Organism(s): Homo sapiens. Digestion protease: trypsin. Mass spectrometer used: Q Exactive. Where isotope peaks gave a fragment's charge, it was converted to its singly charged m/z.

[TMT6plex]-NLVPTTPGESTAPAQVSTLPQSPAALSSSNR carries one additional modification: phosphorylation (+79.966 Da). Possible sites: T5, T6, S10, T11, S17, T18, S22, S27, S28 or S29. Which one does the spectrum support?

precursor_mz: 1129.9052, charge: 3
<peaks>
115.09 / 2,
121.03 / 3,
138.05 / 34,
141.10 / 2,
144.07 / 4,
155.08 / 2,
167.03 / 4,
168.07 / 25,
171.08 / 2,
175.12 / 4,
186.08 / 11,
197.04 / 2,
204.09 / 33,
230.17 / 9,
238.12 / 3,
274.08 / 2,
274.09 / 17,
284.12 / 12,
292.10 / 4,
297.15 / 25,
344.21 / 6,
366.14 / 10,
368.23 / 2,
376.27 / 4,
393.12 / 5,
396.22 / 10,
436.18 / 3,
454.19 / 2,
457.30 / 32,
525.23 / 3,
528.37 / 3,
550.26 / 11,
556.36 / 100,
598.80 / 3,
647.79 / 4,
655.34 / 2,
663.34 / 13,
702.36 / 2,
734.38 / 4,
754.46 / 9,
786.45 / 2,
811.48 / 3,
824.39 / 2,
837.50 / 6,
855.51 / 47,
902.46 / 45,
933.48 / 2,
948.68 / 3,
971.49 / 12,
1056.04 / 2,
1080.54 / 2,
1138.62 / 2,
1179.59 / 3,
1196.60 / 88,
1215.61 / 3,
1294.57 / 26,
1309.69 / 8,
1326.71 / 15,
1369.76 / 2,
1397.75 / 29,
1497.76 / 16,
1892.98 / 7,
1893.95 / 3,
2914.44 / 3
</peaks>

Site: S22. Peptide: [TMT6plex]-NLVPTTPGESTAPAQVSTLPQS[Phospho]PAALSSSNR. The fragment evidence, y12^2 at 647.79 and y12 at 1294.57, agrees with S22 but not with T18. Modification at S22 explains y12^2 at 647.79 and y12 at 1294.57; modification at S17 does not. A modification at S22 accounts for y5 at 550.26, y6 at 663.34 and y9 at 902.46, whereas one at S27 does not.

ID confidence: 0.99
Peak assignments: 155.08 = internal PG | 175.12 = y1 | 230.17 = cleaved tag | 284.12 = internal PGE | 297.15 = internal PAQ | 344.21 = b1 | 393.12 = internal PQS[Phospho] | 396.22 = internal PAQV | 457.30 = b2 | 528.37 = a3 | 550.26 = y5 | 556.36 = b3 | 598.80 = y12-H3PO4^2 | 647.79 = y12^2 | 655.34 = y13-H3PO4^2 | 663.34 = y6 | 734.38 = y7 | 754.46 = b5 | 837.50 = b6-H2O | 855.51 = b6 | 902.46 = y9 | 971.49 = y10-H3PO4 | 1138.62 = b9 | 1196.60 = y12-H3PO4 | 1294.57 = y12 | 1309.69 = b11-NH3 | 1326.71 = b11 | 1397.75 = b12 | 1497.76 = y15-H3PO4 | 1892.98 = y19-H3PO4